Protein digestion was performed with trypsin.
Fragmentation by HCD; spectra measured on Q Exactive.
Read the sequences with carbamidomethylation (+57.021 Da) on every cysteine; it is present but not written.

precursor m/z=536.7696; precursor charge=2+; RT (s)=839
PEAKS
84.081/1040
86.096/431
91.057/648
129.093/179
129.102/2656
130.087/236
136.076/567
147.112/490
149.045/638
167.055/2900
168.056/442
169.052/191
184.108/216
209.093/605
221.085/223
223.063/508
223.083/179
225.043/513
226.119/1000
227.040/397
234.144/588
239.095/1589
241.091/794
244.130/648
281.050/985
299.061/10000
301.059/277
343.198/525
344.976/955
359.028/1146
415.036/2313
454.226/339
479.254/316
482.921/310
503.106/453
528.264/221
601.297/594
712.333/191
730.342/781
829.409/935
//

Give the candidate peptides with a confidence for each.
{"DKVEFGYSK": "very high, 99%"}

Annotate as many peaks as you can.
* 147.112 = y1
* 234.144 = y2
* 454.226 = y4
* 601.297 = y5
* 730.342 = y6
* 829.409 = y7
* 479.254 = y8(2+)
* 244.130 = b2
* 343.198 = b3
* 129.102 = y1-18
* 130.087 = y1-17
* 712.333 = y6-18
* 226.119 = b2-18
* 84.081 = immonium K-17
* 136.076 = immonium Y

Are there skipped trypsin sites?
No cut occurred after K2, so the count is 1.